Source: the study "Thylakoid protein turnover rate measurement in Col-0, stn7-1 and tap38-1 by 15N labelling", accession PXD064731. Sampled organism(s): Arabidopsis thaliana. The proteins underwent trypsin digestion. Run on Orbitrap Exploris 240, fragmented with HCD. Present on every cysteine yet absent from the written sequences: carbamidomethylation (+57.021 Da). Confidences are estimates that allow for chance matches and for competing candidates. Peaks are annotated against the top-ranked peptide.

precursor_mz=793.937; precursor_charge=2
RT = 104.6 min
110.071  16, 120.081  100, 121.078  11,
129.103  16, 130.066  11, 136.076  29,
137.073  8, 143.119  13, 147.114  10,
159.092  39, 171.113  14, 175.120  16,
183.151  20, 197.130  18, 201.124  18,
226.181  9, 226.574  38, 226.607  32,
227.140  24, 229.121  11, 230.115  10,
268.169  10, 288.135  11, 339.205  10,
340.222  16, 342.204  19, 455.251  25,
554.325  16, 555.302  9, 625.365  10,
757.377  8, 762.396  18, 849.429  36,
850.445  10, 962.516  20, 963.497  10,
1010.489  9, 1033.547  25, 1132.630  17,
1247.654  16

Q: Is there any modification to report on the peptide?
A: Yes, as follows: acetylation on the N-terminus.

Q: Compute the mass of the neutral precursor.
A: Multiplying (m/z − 1.00728) by 2 gives a neutral mass of 1585.859 Da.

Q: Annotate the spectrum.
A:
175.120 → y1
762.396 → y6
849.429 → y7
962.516 → y8
1033.547 → y9
1132.630 → y10
1247.654 → y11
227.140 → b2
340.222 → b3
455.251 → b4
554.325 → b5
625.365 → b6
342.204 → LID internal

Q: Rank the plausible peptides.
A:
1. [Acetyl]-ALIDVAISCLNSIR (very high, 99%)

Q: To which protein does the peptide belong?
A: Sec1 family domain-containing protein MIP3 (MIP3, F4IP69), residues 2 to 15.

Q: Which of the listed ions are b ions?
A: b2, b3, b4, b5 and b6.

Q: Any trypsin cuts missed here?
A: None present.

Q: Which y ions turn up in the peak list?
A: y1, y6, y7, y8, y9, y10 and y11.